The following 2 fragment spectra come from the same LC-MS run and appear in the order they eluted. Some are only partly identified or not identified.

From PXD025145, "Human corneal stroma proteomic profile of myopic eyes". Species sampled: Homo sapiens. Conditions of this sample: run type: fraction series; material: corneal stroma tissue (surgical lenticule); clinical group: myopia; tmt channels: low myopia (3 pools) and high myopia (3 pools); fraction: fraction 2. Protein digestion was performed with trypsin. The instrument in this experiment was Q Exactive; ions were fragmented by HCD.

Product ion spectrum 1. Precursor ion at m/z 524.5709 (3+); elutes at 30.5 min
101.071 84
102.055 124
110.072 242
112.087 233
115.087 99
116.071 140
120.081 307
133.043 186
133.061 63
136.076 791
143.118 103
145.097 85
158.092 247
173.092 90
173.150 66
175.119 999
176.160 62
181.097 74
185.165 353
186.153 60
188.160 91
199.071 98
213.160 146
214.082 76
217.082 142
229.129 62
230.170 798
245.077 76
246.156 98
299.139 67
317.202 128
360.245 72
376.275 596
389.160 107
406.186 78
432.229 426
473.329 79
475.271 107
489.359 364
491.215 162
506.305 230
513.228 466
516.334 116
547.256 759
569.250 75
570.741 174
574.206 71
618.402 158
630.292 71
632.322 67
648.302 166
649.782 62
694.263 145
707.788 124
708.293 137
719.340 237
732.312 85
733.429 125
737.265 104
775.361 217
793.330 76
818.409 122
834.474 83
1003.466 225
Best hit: not identified
Observed mass: 1570.691 Da

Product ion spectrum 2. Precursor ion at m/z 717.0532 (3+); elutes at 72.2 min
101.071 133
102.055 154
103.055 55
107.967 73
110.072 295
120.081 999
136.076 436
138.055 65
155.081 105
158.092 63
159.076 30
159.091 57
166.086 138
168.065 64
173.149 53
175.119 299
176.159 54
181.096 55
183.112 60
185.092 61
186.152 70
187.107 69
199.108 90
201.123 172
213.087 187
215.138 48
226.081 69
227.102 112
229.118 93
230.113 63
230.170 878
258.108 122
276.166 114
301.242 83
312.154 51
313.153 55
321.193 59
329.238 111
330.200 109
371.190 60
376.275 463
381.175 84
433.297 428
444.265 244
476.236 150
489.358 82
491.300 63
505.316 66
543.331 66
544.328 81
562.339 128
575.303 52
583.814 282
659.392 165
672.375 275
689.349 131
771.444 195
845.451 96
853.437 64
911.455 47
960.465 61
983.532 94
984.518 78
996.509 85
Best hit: [TMT6plex]-VDVEVPDVSLEGPEGK[TMT6plex] + a sodium ion in place of a proton (+21.982 Da) (site open) [90%]
Protein's organism: Homo sapiens; Observed mass: 2148.138 Da
Labelled peaks: 102.06 imm(E), 230.17 tag ion, 301.24 a1, 312.15 VPD internal, 321.19 y4-H2O^2+, 329.24 b1, 330.20 y4^2+, 376.28 y1, 433.30 y2, 444.27 b2, 543.33 b3, 544.33 y3-H2O, 562.34 y3, 575.30 y9-NH3^2+, 583.81 y9^2+, 659.39 y4, 672.38 b4, 771.44 b5, 853.44 y14^2+, 983.53 b7